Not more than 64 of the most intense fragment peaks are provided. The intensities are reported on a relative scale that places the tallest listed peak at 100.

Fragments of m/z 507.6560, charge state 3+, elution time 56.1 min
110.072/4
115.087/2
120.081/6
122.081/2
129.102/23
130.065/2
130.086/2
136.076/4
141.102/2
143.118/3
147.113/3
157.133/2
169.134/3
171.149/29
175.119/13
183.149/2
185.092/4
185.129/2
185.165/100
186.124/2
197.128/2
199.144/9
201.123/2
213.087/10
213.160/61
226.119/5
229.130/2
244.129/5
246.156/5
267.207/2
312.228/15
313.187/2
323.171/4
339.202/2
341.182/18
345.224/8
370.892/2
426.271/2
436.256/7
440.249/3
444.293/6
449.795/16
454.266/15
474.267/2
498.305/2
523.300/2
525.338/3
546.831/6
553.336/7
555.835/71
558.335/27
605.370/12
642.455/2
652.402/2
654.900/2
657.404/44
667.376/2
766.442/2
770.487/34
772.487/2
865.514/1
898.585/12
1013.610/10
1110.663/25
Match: VIVVPDKLVNVVAR, firm
Monoisotopic mass: 1519.9450 Da
Cleavages seen: 12 of 13
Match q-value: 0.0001
Measured neutral mass: 1519.946 Da
Assigned peaks:
110.072/4 [?]
115.087/2 [?]
120.081/6 [?]
122.081/2 [?]
129.102/23 [?]
130.065/2 [?]
130.086/2 [?]
136.076/4 [?]
141.102/2 [?]
143.118/3 [?]
147.113/3 [?]
157.133/2 [?]
169.134/3 [int VP-28]
171.149/29 [int VV-28]
175.119/13 [y1]
183.149/2 [?]
185.092/4 [int PD-28]
185.129/2 [?]
185.165/100 [a2]
186.124/2 [?]
197.128/2 [int VP]
199.144/9 [int VV]
201.123/2 [?]
213.087/10 [int PD]
213.160/61 [b2]
226.119/5 [?]
229.130/2 [y2-17]
244.129/5 [int DK]
246.156/5 [y2]
267.207/2 [?]
312.228/15 [b3]
313.187/2 [int VNV]
323.171/4 [?]
339.202/2 [?]
341.182/18 [int PDK]
345.224/8 [y3]
370.892/2 [?]
426.271/2 [int LVNV]
436.256/7 [?]
440.249/3 [int VPDK]
444.293/6 [y4]
449.795/16 [y8(2+)]
454.266/15 [int PDKL]
474.267/2 [?]
498.305/2 [y9-18(2+)]
523.300/2 [?]
525.338/3 [?]
546.831/6 [y10-18(2+)]
553.336/7 [int PDKLV]
555.835/71 [y10(2+)]
558.335/27 [y5]
605.370/12 [y11(2+)]
642.455/2 [?]
652.402/2 [?]
654.900/2 [y12(2+)]
657.404/44 [y6]
667.376/2 [int PDKLVN]
766.442/2 [?]
770.487/34 [y7]
772.487/2 [?]
865.514/1 [?]
898.585/12 [y8]
1013.610/10 [y9]
1110.663/25 [y10]

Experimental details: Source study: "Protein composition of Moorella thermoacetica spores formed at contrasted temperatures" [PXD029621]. Sample from Moorella thermoacetica ATCC 39073. Sample details: strain: ATCC 39073; material: spores; treatment: sporulation at 55 °C; medium: meat liver agar; extract: total spore protein extract. Proteins were digested with trypsin. How were the spectra acquired? On Exactive Plus, using HCD.